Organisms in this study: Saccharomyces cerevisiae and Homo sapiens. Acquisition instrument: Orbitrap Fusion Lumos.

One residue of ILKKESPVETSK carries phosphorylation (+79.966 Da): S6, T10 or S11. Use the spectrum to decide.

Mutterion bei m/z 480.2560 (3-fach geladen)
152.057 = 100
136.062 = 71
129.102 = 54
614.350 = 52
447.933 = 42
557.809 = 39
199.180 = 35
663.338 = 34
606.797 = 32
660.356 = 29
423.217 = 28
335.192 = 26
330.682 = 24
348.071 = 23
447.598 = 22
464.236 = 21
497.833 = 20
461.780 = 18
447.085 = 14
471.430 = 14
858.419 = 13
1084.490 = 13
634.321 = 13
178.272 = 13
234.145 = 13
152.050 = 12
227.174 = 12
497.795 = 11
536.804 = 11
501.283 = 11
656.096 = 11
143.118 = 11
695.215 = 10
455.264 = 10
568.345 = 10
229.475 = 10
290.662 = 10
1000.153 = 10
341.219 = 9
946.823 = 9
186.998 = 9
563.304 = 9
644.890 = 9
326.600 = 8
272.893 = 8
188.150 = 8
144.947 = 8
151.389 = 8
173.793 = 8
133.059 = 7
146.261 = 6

The modification sits at S6, so the peptide is ILKKES[+79.9663]PVETSK. Placement on S6 fits y6++ at 330.682, y3 at 335.192 and y6 at 660.356; placement on T10 does not. Ion(s) y6++ at 330.682, y3 at 335.192 and y6 at 660.356: match for S6, no match for S11.

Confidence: 0.99
What each peak is:
129.10	y1-H2O
199.18	a2
227.17	b2
234.15	y2
330.68	y6++
335.19	y3
341.22	b6-H3PO4++
447.60	precursor-H3PO4+++
464.24	y4
557.81	y10-H3PO4++
563.30	y5
606.80	y10++
614.35	y11-H3PO4++
660.36	y6
663.34	y11++
1084.49	y9